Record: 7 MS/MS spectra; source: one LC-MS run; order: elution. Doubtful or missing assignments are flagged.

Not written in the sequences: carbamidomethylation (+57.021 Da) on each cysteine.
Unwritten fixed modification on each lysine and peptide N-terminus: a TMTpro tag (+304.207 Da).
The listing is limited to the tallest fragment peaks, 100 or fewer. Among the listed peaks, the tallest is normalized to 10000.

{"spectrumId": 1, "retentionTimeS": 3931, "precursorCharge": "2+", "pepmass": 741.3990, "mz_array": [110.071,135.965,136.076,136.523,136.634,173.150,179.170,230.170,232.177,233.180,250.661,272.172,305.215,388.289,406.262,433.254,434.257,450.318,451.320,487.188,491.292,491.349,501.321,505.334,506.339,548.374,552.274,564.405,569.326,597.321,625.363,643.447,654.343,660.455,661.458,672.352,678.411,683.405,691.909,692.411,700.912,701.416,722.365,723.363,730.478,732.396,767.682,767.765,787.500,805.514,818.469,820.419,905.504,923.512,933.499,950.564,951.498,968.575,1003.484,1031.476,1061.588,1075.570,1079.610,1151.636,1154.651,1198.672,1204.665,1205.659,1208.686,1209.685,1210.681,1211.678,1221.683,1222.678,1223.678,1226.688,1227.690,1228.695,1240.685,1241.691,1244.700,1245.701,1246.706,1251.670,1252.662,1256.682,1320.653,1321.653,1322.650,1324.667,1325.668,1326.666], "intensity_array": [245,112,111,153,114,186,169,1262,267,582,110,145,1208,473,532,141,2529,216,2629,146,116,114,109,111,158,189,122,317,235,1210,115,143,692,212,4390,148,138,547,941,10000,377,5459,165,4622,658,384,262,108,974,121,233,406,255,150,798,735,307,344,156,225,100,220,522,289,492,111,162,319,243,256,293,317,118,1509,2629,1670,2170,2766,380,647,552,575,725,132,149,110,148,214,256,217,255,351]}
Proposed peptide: EYGS(+79.97)PLK - 99%
Molecular formula: C52[13C]14H107N10[15N]4O21P | Intensity explained: 49% | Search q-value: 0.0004 | Protein match: Cyclin-dependent kinase 11B (Cdk11b, P24788) | Residues: 575-581 | Observed mass: 1480.783 Da | Order taken from the database: none
What each peak is: 451.320 y1, 564.405 y2, 661.458 y3, 434.257 b1, 597.321 b2, 654.343 b3, 1031.476 b6, 643.447 y3-H2O, 730.478 y4-H3PO4, 787.500 y5-H3PO4, 950.564 y6-H3PO4, 723.363 b4-H3PO4, 820.419 b5-H3PO4, 933.499 b6-H3PO4, 406.262 a1, 569.326 a2, 1003.484 a6, 692.411 parent-H3PO4(2+), 732.396 parent-H2O(2+), 136.076 Imm-Y, 305.215 whole tag

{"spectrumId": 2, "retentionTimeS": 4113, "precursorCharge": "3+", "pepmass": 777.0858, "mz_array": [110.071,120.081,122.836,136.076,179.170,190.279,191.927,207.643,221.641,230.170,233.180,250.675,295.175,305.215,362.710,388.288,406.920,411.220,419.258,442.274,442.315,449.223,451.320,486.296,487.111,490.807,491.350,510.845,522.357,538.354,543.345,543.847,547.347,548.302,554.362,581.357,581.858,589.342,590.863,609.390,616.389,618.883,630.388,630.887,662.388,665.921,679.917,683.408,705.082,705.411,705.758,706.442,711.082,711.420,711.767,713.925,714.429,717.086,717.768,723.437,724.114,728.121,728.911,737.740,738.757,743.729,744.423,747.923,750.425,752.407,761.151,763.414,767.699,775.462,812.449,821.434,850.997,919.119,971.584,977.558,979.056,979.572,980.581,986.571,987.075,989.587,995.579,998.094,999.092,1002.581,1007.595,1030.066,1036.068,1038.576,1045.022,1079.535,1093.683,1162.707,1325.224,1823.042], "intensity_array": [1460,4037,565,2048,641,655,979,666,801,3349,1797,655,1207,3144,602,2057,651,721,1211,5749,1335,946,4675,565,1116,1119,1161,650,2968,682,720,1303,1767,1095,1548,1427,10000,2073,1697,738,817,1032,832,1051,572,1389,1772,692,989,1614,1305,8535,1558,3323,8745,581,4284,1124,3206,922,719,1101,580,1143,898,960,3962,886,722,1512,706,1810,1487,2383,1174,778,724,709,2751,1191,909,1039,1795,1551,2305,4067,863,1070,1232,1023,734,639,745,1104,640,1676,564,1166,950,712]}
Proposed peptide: NEKLS(+79.97)PVS(+79.97)PSAK - 99%
Molecular formula: C78[13C]21H170N18[15N]6O34P2 | Intensity explained: 32% | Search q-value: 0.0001 | Protein match: Ankyrin-2 (Ank2, Q8C8R3) | Residues: 1812-1823 | Observed mass: 2328.236 Da | Order taken from the database: S5-V7
What each peak is: 451.320 y1, 522.357 y2, 609.390 y3, 706.442 y4, 419.258 b1, 548.302 b2, 490.807 b3(2+), 1093.683 b4, 547.347 b4(2+), 728.911 b7(2+), 775.462 y5-H3PO4, 971.584 y7-H3PO4, 486.296 y7-H3PO4(2+), 1162.707 b5-H3PO4, 581.858 b5-H3PO4(2+), 630.388 b6-H3PO4(2+), 679.917 b7-H3PO4(2+), 763.414 b8-H3PO4(2+), 744.423 parent-H3PO4(3+), 305.215 whole tag, 630.887 b6-H3PO4(2+) iso1

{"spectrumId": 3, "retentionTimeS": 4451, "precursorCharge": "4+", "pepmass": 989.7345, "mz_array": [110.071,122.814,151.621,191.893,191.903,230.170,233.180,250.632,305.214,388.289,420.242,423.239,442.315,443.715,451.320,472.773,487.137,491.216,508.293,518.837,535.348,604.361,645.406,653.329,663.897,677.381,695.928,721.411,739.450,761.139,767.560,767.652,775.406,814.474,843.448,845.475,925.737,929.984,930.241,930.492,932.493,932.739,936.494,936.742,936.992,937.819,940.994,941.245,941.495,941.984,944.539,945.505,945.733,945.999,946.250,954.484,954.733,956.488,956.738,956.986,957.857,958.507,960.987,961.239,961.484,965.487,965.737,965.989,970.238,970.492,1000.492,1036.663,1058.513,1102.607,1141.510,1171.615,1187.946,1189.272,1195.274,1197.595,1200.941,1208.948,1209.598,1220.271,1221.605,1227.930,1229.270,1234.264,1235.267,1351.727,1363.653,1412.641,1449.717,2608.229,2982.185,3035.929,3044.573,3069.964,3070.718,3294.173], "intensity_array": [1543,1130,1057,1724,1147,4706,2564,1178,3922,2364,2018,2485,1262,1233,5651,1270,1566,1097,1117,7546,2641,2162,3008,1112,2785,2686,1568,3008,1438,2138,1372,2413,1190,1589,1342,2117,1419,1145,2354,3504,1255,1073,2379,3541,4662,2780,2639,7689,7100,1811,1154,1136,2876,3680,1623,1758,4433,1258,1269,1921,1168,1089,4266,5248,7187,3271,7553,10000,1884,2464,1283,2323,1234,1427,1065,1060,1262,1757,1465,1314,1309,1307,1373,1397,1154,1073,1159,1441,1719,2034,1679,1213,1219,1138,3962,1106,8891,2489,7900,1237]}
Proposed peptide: NLAKPGVTS(+79.97)TSDS(+79.97)EDEDDQEGEKK - 25%; else NLAKPGVT(+79.97)STSDS(+79.97)EDEDDQEGEKK - 15%; else NLAKPGVTSTS(+79.97)DS(+79.97)EDEDDQEGEKK - 15%; else NLAKPGVTST(+79.97)SDS(+79.97)EDEDDQEGEKK - 10%; else anything else - 35%
Too few site-determining ions to place the modification firmly.
Observed mass: 3954.909 Da
What each peak is, assuming the first: 451.320 y1, 442.315 y2(2+), 535.348 y4(2+), 663.897 y6(2+), 721.411 y7(2+), 843.448 y9(2+), 965.487 y11(2+), 930.492 b12(2+), 305.214 whole tag

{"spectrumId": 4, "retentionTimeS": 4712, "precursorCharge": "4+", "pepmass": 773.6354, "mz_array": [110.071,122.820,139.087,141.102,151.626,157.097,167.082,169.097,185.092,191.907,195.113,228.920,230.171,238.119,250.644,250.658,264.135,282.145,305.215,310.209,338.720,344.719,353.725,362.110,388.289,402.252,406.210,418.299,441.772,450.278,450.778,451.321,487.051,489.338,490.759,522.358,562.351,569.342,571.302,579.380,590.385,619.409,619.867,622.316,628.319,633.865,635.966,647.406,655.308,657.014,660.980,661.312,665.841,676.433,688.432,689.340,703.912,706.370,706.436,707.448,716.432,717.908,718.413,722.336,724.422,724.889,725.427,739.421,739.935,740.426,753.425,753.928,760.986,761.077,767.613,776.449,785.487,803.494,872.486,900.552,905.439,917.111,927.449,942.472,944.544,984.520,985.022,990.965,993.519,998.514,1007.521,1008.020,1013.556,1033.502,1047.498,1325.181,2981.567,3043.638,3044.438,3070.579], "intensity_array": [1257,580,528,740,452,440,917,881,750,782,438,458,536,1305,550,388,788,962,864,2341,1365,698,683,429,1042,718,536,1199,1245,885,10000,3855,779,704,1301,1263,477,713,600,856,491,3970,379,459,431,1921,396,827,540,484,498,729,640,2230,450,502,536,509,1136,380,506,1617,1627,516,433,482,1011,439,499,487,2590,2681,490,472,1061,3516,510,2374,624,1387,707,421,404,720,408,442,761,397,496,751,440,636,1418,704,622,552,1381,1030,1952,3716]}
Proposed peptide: LATGEPAS(+79.97)PHDS(+79.97)LGHSGLPPSPAK - 55%; else LATGEPAS(+79.97)PHDSLGHS(+79.97)GLPPSPAK - 40%
Too few site-determining ions to place the modification firmly.
Protein match: Voltage-dependent P/Q-type calcium channel subunit alpha-1A (Cacna1a, P97445) | Residues: 1031-1054 | Observed mass: 3090.512 Da
What each peak is, assuming the first: 451.321 y1, 522.358 y2, 619.409 y3, 310.209 y3(2+), 706.436 y4, 353.725 y4(2+), 803.494 y5, 402.252 y5(2+), 900.552 y6, 450.778 y6(2+), 942.472 y15(2+), 418.299 b1, 489.338 b2, 590.385 b3, 647.406 b4, 776.449 b5, 944.544 b7, 688.432 y4-H2O, 344.719 y4-H2O(2+), 785.487 y5-H2O, 441.772 y6-H2O(2+), 724.422 y12-NH3(2+), 1013.556 b8-H3PO4, 990.965 b17-H3PO4(2+), 1047.498 b18-H3PO4(2+), 141.102 int PA-CO, 157.097 int PS-CO, 167.082 int PS-H2O, 169.097 int PA, 185.092 int PS, 195.113 int PP, 264.135 int PPS-H2O, 282.145 int PPS, 110.071 Imm-H, 305.215 whole tag

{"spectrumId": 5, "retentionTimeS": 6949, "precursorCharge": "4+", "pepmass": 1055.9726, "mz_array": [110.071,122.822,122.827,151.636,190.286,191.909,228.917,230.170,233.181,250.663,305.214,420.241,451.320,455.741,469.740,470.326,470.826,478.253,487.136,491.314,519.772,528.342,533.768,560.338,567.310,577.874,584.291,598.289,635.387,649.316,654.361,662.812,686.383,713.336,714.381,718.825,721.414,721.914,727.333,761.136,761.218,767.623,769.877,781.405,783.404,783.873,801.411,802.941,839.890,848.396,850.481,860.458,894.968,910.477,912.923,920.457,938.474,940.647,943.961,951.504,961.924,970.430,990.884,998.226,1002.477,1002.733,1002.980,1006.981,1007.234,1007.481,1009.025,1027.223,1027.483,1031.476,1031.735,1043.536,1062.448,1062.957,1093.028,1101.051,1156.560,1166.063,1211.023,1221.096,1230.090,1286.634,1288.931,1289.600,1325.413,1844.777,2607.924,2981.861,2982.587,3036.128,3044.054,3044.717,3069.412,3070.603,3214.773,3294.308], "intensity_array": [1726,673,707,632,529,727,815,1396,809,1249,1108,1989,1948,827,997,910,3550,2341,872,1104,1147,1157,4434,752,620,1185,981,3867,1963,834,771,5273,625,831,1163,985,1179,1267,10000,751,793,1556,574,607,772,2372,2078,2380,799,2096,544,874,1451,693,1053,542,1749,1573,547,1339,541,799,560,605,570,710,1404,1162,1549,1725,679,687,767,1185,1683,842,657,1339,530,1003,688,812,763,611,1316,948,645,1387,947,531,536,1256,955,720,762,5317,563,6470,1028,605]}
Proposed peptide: DFFSHQEEEIEEDS(+79.97)DLS(+79.97)DYGDDVDGKK - 99%
Molecular formula: C157[13C]21H267N35[15N]6O72P2 | Intensity explained: 54% | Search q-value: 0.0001 | Protein match: Sorting nexin-25 (Snx25, Q3ZT31) | Residues: 652-678 | Observed mass: 4219.861 Da | Order taken from the database: S14-L16, G20-D21, G25-K26
What each peak is: 451.320 y1, 940.647 y3, 470.826 y3(2+), 528.342 y4(2+), 577.874 y5(2+), 635.387 y6(2+), 721.414 y8(2+), 802.941 y9(2+), 860.458 y10(2+), 943.961 y11(2+), 420.241 b1, 567.310 b2, 714.381 b3, 801.411 b4, 938.474 b5, 469.740 b5(2+), 533.768 b6(2+), 598.289 b7(2+), 662.812 b8(2+), 727.333 b9(2+), 783.873 b10(2+), 848.396 b11(2+), 912.923 b12(2+), 970.430 b13(2+), 894.968 y11-H3PO4(2+), 951.504 y12-H3PO4(2+), 1009.025 y13-H3PO4(2+), 783.404 b4-H2O, 920.457 b5-H2O, 718.825 b9-NH3(2+), 839.890 b11-NH3(2+), 961.924 b13-NH3(2+), 1062.448 b15-H3PO4(2+), 686.383 a3, 910.477 a5, 1031.476 parent-H3PO4(4+), 110.071 Imm-H, 305.214 whole tag, 721.914 y8(2+) iso1, 1031.735 parent-H3PO4(4+) iso1, 1062.957 b15-H3PO4(2+) iso1

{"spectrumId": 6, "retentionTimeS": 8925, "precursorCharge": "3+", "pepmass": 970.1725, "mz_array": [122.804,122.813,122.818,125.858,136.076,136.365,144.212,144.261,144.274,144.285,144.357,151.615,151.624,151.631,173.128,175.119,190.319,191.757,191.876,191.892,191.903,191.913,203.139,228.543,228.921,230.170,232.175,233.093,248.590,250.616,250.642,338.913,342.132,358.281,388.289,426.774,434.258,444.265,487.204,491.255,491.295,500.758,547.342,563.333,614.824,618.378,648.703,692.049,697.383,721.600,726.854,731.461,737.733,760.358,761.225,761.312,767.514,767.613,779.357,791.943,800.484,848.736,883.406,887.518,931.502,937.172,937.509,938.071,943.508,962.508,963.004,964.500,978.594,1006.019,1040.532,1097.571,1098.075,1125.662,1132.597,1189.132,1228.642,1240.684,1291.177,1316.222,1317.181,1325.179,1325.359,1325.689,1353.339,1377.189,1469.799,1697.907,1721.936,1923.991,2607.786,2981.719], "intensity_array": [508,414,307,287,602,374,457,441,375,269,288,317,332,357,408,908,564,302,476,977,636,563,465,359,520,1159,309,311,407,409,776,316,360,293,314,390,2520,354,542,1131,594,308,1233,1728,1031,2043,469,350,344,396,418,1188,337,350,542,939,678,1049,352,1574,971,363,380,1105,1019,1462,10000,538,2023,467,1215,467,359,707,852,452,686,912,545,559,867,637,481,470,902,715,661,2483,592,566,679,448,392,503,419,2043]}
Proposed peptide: ELALS(+79.97)SPEDLTQDFEELKR - 80%; else ELALSS(+79.97)PEDLTQDFEELKR - 15%
Too few site-determining ions to place the modification firmly.
Protein match: Microtubule-associated protein 1A (Map1a, Q9QYR6) | Residues: 522-540 | Observed mass: 2907.496 Da
What each peak is, assuming the first: 175.119 y1, 978.594 y5, 1125.662 y6, 563.333 y6(2+), 1240.684 y7, 1469.799 y9, 791.943 y10(2+), 1697.907 y11, 1923.991 y13, 962.508 y13(2+), 1006.019 y14(2+), 434.258 b1, 547.342 b2, 618.378 b3, 731.461 b4, 1040.532 y15-H3PO4(2+), 1132.597 y17-H3PO4(2+), 1189.132 y18-H3PO4(2+), 800.484 b5-H3PO4, 887.518 b6-H3PO4, 1228.642 b9-H3PO4, 937.509 parent-H3PO4(3+), 964.500 parent-NH3(3+), 342.132 int PED

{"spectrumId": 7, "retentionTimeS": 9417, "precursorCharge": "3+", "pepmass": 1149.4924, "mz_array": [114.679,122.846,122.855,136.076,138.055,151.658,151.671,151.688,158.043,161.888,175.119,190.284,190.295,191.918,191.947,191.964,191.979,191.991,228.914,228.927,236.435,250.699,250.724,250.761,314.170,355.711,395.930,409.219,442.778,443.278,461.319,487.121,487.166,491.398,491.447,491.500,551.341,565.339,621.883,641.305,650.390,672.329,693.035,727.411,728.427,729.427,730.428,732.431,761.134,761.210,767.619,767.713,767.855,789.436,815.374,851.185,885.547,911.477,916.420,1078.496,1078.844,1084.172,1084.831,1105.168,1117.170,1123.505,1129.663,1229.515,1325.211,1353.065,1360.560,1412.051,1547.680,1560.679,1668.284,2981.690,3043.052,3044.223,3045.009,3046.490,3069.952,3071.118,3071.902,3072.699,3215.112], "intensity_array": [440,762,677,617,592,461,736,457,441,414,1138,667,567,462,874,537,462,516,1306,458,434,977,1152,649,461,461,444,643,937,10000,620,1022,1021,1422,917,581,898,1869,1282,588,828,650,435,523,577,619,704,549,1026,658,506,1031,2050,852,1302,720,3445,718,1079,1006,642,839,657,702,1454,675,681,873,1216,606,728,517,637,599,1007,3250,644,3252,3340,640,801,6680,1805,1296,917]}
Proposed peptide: RPVLDPFIGYDEDS(+79.97)MDS(+79.97)ETSSMTSFR - 95%
Molecular formula: C135[13C]7H219N33[15N]2O56P2S2 | Intensity explained: 29% | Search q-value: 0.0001 | Protein match: Janus kinase and microtubule interacting protein 2 (Jakmip2, D3YXK0) | Residues: 428-453 | Observed mass: 3445.455 Da | Order taken from the database: P2-D5, P6-F7, Y10-D11, E12-D13, S14-E18, M22-T23, S24-F25
What each peak is: 175.119 y1, 409.219 y3, 641.305 y5, 815.374 y7, 916.420 y8, 461.319 b1, 885.547 b5, 443.278 b5(2+), 1129.663 b7, 565.339 b7(2+), 621.883 b8(2+), 650.390 b9(2+), 789.436 b11(2+), 911.477 b13(2+), 1229.515 y11-H3PO4, 1360.560 y12-H3PO4, 136.076 Imm-Y

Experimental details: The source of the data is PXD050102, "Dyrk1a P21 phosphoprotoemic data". The sample derives from Mus musculus. The study characterises knock-in mice carrying a human autism-linked Dyrk1a frameshift mutation (I48K) and tests whether early chronic lithium treatment rescues their phenotypes. Whole-brain phospho-proteomes were compared between wild-type and mutant mice, vehicle- or lithium-treated, at postnatal day 21. Only two fraction runs are deposited, so each run likely holds several conditions. Whole brains snap-frozen, trypsin-digested, fractionated by solid-phase extraction; phosphopeptides enriched by site-specific antibody immunoaffinity (protein A beads); LC-MS/MS on Orbitrap Fusion. Recorded for this sample: material: whole brain; time: postnatal day 21; extract: phosphopeptide immunoaffinity enrichment. The protease here was trypsin. Acquisition: HCD on Orbitrap Fusion.